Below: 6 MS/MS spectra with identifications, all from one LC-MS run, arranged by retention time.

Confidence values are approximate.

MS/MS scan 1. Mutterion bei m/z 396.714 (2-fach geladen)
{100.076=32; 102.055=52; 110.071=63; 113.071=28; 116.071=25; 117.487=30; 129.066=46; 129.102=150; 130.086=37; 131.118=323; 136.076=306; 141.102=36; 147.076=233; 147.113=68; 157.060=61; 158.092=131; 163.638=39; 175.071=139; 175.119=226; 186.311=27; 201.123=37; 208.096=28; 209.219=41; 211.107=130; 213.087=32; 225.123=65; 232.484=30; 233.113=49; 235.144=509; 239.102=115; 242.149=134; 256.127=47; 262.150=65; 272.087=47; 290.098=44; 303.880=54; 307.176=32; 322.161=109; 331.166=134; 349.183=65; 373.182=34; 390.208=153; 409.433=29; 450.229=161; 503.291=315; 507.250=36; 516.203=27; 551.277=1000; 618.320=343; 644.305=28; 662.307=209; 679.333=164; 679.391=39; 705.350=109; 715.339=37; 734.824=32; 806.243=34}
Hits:
- LQTTSSR | 99%
Ion assignments:
{100.076=32 = unknown; 102.055=52 = unknown; 110.071=63 = unknown; 113.071=28 = unknown; 116.071=25 = unknown; 117.487=30 = unknown; 129.066=46 = unknown; 129.102=150 = unknown; 130.086=37 = unknown; 131.118=323 = unknown; 136.076=306 = unknown; 141.102=36 = unknown; 147.076=233 = int(SS-CO); 147.113=68 = unknown; 157.060=61 = int(SS-H2O); 158.092=131 = y_1-NH3; 163.638=39 = unknown; 175.071=139 = int(SS); 175.119=226 = y_1; 186.311=27 = unknown; 201.123=37 = unknown; 208.096=28 = unknown; 209.219=41 = unknown; 211.107=130 = unknown; 213.087=32 = unknown; 225.123=65 = b_2-NH3; 232.484=30 = unknown; 233.113=49 = unknown; 235.144=509 = unknown; 239.102=115 = unknown; 242.149=134 = b_2; 256.127=47 = unknown; 262.150=65 = y_2; 272.087=47 = unknown; 290.098=44 = unknown; 303.880=54 = unknown; 307.176=32 = unknown; 322.161=109 = unknown; 331.166=134 = y_6-H2O++; 349.183=65 = y_3; 373.182=34 = unknown; 390.208=153 = unknown; 409.433=29 = unknown; 450.229=161 = y_4; 503.291=315 = unknown; 507.250=36 = unknown; 516.203=27 = unknown; 551.277=1000 = y_5; 618.320=343 = unknown; 644.305=28 = unknown; 662.307=209 = y_6-NH3; 679.333=164 = y_6; 679.391=39 = unknown; 705.350=109 = unknown; 715.339=37 = unknown; 734.824=32 = unknown; 806.243=34 = unknown}

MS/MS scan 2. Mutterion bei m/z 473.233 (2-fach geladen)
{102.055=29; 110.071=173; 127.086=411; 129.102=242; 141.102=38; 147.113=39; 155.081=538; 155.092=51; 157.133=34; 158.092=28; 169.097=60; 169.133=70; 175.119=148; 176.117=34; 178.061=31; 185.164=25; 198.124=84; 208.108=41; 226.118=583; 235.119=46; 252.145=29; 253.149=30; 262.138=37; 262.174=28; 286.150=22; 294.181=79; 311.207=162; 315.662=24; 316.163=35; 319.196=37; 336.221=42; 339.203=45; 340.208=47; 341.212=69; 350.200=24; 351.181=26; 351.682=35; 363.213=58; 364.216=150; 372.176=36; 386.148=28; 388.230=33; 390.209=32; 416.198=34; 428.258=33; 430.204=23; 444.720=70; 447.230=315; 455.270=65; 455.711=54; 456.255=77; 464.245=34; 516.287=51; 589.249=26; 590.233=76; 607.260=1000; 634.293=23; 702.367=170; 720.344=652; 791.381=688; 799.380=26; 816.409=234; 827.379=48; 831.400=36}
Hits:
- GPALC(cam)GSQR | 99%
Ion assignments:
{102.055=29 = unknown; 110.071=173 = unknown; 127.086=411 = a_2; 129.102=242 = unknown; 141.102=38 = int(PA-CO); 147.113=39 = unknown; 155.081=538 = b_2; 155.092=51 = unknown; 157.133=34 = unknown; 158.092=28 = y_1-NH3; 169.097=60 = int(PA); 169.133=70 = unknown; 175.119=148 = y_1; 176.117=34 = unknown; 178.061=31 = unknown; 185.164=25 = unknown; 198.124=84 = a_3; 208.108=41 = b_3-H2O; 226.118=583 = b_3; 235.119=46 = unknown; 252.145=29 = unknown; 253.149=30 = unknown; 262.138=37 = unknown; 262.174=28 = unknown; 286.150=22 = y_2-NH3; 294.181=79 = unknown; 311.207=162 = a_4; 315.662=24 = unknown; 316.163=35 = unknown; 319.196=37 = unknown; 336.221=42 = unknown; 339.203=45 = b_4; 340.208=47 = unknown; 341.212=69 = unknown; 350.200=24 = unknown; 351.181=26 = unknown; 351.682=35 = unknown; 363.213=58 = unknown; 364.216=150 = unknown; 372.176=36 = unknown; 386.148=28 = unknown; 388.230=33 = unknown; 390.209=32 = y_3; 416.198=34 = unknown; 428.258=33 = unknown; 430.204=23 = y_4-NH3; 444.720=70 = y_8++; 447.230=315 = y_4; 455.270=65 = unknown; 455.711=54 = unknown; 456.255=77 = unknown; 464.245=34 = unknown; 516.287=51 = unknown; 589.249=26 = y_5-H2O; 590.233=76 = y_5-NH3; 607.260=1000 = y_5; 634.293=23 = unknown; 702.367=170 = unknown; 720.344=652 = y_6; 791.381=688 = y_7; 799.380=26 = unknown; 816.409=234 = unknown; 827.379=48 = unknown; 831.400=36 = unknown}

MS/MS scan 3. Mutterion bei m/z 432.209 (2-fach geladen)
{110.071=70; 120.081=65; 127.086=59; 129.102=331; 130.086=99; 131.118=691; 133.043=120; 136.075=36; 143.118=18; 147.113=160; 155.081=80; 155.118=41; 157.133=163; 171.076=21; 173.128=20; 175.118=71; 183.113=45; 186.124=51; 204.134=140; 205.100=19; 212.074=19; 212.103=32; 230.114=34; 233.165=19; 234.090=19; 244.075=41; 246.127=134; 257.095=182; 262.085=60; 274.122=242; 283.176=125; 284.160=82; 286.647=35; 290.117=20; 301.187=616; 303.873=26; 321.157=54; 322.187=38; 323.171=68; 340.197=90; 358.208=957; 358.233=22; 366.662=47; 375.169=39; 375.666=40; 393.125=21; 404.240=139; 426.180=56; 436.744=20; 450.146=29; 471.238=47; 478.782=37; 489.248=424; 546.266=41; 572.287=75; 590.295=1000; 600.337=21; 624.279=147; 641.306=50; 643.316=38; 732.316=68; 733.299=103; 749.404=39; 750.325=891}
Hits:
- LC(cam)TMGPGK | 99%
Ion assignments:
{110.071=70 = unknown; 120.081=65 = unknown; 127.086=59 = int(GP-CO); 129.102=331 = y_1-H2O; 130.086=99 = y_1-NH3; 131.118=691 = unknown; 133.043=120 = imm. C(cam); 136.075=36 = unknown; 143.118=18 = unknown; 147.113=160 = y_1; 155.081=80 = int(GP); 155.118=41 = unknown; 157.133=163 = unknown; 171.076=21 = unknown; 173.128=20 = unknown; 175.118=71 = unknown; 183.113=45 = unknown; 186.124=51 = y_2-H2O; 204.134=140 = y_2; 205.100=19 = unknown; 212.074=19 = unknown; 212.103=32 = int(GPG); 230.114=34 = unknown; 233.165=19 = unknown; 234.090=19 = int(C(cam)T-CO); 244.075=41 = int(C(cam)T-H2O); 246.127=134 = a_2; 257.095=182 = unknown; 262.085=60 = int(C(cam)T); 274.122=242 = b_2; 283.176=125 = y_3-H2O; 284.160=82 = y_3-NH3; 286.647=35 = y_6-H2O++; 290.117=20 = int(TMG); 301.187=616 = y_3; 303.873=26 = unknown; 321.157=54 = unknown; 322.187=38 = unknown; 323.171=68 = unknown; 340.197=90 = y_4-H2O; 358.208=957 = y_4; 358.233=22 = unknown; 366.662=47 = y_7-H2O++; 375.169=39 = b_3; 375.666=40 = y_7++; 393.125=21 = int(C(cam)TM); 404.240=139 = unknown; 426.180=56 = unknown; 436.744=20 = unknown; 450.146=29 = int(C(cam)TMG); 471.238=47 = unknown; 478.782=37 = unknown; 489.248=424 = y_5; 546.266=41 = unknown; 572.287=75 = y_6-H2O; 590.295=1000 = y_6; 600.337=21 = unknown; 624.279=147 = unknown; 641.306=50 = unknown; 643.316=38 = unknown; 732.316=68 = y_7-H2O; 733.299=103 = y_7-NH3; 749.404=39 = unknown; 750.325=891 = y_7}

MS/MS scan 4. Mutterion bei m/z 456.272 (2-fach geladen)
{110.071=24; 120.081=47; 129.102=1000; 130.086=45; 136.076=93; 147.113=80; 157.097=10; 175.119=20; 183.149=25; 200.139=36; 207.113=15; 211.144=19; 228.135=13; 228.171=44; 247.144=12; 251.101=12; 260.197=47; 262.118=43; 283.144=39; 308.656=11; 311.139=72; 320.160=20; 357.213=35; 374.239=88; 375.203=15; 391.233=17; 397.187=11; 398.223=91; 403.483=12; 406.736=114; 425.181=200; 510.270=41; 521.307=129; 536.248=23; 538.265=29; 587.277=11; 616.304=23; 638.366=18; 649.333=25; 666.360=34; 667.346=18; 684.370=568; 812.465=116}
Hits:
- VKYFNIK | 99%
Ion assignments:
{110.071=24 = unknown; 120.081=47 = imm. F; 129.102=1000 = y_1-H2O; 130.086=45 = y_1-NH3; 136.076=93 = imm. Y; 147.113=80 = y_1; 157.097=10 = unknown; 175.119=20 = unknown; 183.149=25 = unknown; 200.139=36 = int(NI-CO); 207.113=15 = unknown; 211.144=19 = b_2-NH3; 228.135=13 = int(NI); 228.171=44 = b_2; 247.144=12 = unknown; 251.101=12 = unknown; 260.197=47 = y_2; 262.118=43 = int(FN); 283.144=39 = int(YF-CO); 308.656=11 = unknown; 311.139=72 = int(YF); 320.160=20 = unknown; 357.213=35 = y_3-NH3; 374.239=88 = y_3; 375.203=15 = int(FNI); 391.233=17 = b_3; 397.187=11 = unknown; 398.223=91 = y_6-NH3++; 403.483=12 = unknown; 406.736=114 = y_6++; 425.181=200 = int(YFN); 510.270=41 = unknown; 521.307=129 = y_4; 536.248=23 = unknown; 538.265=29 = int(YFNI); 587.277=11 = unknown; 616.304=23 = unknown; 638.366=18 = unknown; 649.333=25 = unknown; 666.360=34 = unknown; 667.346=18 = y_5-NH3; 684.370=568 = y_5; 812.465=116 = y_6}

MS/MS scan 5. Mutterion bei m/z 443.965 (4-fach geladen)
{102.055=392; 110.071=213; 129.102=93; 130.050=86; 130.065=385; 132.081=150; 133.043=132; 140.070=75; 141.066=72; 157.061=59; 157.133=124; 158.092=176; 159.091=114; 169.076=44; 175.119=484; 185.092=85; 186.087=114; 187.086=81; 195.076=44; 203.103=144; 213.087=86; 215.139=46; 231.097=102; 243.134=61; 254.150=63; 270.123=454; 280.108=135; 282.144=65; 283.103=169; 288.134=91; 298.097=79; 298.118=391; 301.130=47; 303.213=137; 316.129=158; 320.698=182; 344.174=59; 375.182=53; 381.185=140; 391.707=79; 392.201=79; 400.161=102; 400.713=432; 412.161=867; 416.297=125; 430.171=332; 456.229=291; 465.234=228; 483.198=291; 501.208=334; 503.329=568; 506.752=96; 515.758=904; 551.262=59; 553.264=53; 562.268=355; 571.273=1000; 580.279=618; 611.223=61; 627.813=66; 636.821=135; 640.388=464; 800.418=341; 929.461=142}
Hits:
- EWNALETEC(cam)HSLKR | 99%
Ion assignments:
{102.055=392 = a_1; 110.071=213 = imm. H; 129.102=93 = unknown; 130.050=86 = unknown; 130.065=385 = unknown; 132.081=150 = unknown; 133.043=132 = imm. C(cam); 140.070=75 = unknown; 141.066=72 = unknown; 157.061=59 = unknown; 157.133=124 = unknown; 158.092=176 = y_1-NH3; 159.091=114 = imm. W; 169.076=44 = unknown; 175.119=484 = y_1; 185.092=85 = unknown; 186.087=114 = int(NA); 187.086=81 = unknown; 195.076=44 = unknown; 203.103=144 = int(ET-CO); 213.087=86 = int(ET-H2O); 215.139=46 = int(LE-CO); 231.097=102 = int(ET); 243.134=61 = int(LE); 254.150=63 = unknown; 270.123=454 = unknown; 280.108=135 = unknown; 282.144=65 = unknown; 283.103=169 = unknown; 288.134=91 = a_2; 298.097=79 = int(C(cam)H); 298.118=391 = b_2-H2O; 301.130=47 = int(WN); 303.213=137 = y_2; 316.129=158 = b_2; 320.698=182 = y_5++; 344.174=59 = y_8+++; 375.182=53 = unknown; 381.185=140 = unknown; 391.707=79 = y_6-H2O++; 392.201=79 = y_6-NH3++; 400.161=102 = unknown; 400.713=432 = y_6++; 412.161=867 = b_3-H2O; 416.297=125 = y_3; 430.171=332 = b_3; 456.229=291 = y_7-H2O++; 465.234=228 = y_7++; 483.198=291 = b_4-H2O; 501.208=334 = b_4; 503.329=568 = y_4; 506.752=96 = y_8-H2O++; 515.758=904 = y_8++; 551.262=59 = unknown; 553.264=53 = unknown; 562.268=355 = unknown; 571.273=1000 = y_9-H2O++; 580.279=618 = y_9++; 611.223=61 = unknown; 627.813=66 = y_10-H2O++; 636.821=135 = y_10++; 640.388=464 = y_5; 800.418=341 = y_6; 929.461=142 = y_7}

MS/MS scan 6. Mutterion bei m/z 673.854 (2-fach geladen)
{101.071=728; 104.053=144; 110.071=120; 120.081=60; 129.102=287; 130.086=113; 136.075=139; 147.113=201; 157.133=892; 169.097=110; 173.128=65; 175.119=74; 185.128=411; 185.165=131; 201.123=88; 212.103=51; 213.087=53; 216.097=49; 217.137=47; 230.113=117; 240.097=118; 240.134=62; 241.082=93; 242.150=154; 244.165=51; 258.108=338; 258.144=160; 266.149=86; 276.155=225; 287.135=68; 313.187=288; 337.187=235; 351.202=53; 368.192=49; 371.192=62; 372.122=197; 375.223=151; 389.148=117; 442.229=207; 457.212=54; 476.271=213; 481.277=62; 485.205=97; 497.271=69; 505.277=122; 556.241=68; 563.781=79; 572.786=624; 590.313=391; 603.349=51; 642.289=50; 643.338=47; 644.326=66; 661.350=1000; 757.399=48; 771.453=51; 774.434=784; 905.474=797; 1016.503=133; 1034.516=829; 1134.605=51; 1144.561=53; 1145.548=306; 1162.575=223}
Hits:
- ALQEMLANTVEK | 99%
Ion assignments:
{101.071=728 = imm. Q; 104.053=144 = imm. M; 110.071=120 = unknown; 120.081=60 = unknown; 129.102=287 = y_1-H2O; 130.086=113 = y_1-NH3; 136.075=139 = unknown; 147.113=201 = y_1; 157.133=892 = a_2; 169.097=110 = unknown; 173.128=65 = int(TV-CO); 175.119=74 = unknown; 185.128=411 = b_2; 185.165=131 = unknown; 201.123=88 = int(TV); 212.103=51 = unknown; 213.087=53 = unknown; 216.097=49 = int(NT); 217.137=47 = unknown; 230.113=117 = int(QE-CO); 240.097=118 = int(QE-H2O); 240.134=62 = unknown; 241.082=93 = unknown; 242.150=154 = int(LQ); 244.165=51 = unknown; 258.108=338 = int(QE); 258.144=160 = y_2-H2O; 266.149=86 = unknown; 276.155=225 = y_2; 287.135=68 = int(ANT); 313.187=288 = b_3; 337.187=235 = unknown; 351.202=53 = unknown; 368.192=49 = unknown; 371.192=62 = int(LQE); 372.122=197 = unknown; 375.223=151 = y_3; 389.148=117 = int(QEM); 442.229=207 = b_4; 457.212=54 = unknown; 476.271=213 = y_4; 481.277=62 = unknown; 485.205=97 = unknown; 497.271=69 = unknown; 505.277=122 = unknown; 556.241=68 = b_5-NH3; 563.781=79 = unknown; 572.786=624 = y_10-H2O++; 590.313=391 = y_5; 603.349=51 = unknown; 642.289=50 = unknown; 643.338=47 = y_6-H2O; 644.326=66 = y_6-NH3; 661.350=1000 = y_6; 757.399=48 = unknown; 771.453=51 = unknown; 774.434=784 = y_7; 905.474=797 = y_8; 1016.503=133 = y_9-H2O; 1034.516=829 = y_9; 1134.605=51 = unknown; 1144.561=53 = y_10-H2O; 1145.548=306 = y_10-NH3; 1162.575=223 = y_10}

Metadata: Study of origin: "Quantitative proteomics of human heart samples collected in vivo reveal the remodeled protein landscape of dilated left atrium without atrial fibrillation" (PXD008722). Material from Homo sapiens was analysed. Conditions of this sample: material: right atrium biopsy; clinical group: mitral valve regurgitation; fraction: 4. enzyme=trypsin. Fragmentation was carried out by HCD, with Q Exactive as the instrument.